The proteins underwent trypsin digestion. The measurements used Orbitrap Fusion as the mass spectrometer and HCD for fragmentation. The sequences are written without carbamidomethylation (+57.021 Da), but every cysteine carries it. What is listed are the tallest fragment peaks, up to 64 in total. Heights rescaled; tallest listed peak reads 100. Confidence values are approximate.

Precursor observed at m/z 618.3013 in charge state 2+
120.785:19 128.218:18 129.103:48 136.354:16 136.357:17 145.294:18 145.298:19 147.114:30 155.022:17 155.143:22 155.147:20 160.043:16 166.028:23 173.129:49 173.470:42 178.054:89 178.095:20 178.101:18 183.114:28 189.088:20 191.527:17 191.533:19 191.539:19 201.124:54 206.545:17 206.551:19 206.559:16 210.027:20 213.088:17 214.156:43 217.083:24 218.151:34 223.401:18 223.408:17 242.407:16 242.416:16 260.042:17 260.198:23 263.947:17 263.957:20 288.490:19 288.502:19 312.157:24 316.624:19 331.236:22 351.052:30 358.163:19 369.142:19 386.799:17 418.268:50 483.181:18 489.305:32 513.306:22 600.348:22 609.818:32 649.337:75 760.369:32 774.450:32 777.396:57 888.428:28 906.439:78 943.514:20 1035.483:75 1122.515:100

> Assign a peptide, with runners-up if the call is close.
LSEEQCASLAK
ID confidence: very high

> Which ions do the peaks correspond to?
m/z 147.114: y1
m/z 218.151: y2
m/z 331.236: y3
m/z 418.268: y4
m/z 489.305: y5
m/z 649.337: y6
m/z 777.396: y7
m/z 906.439: y8
m/z 1035.483: y9
m/z 1122.515: y10
m/z 201.124: b2
m/z 129.103: y1-H2O
m/z 760.369: y7-NH3
m/z 888.428: y8-H2O
m/z 183.114: b2-H2O
m/z 312.157: b3-H2O
m/z 173.129: a2
m/z 189.088: internal SE-CO
m/z 217.083: internal SE

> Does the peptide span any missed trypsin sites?
No missed cleavages.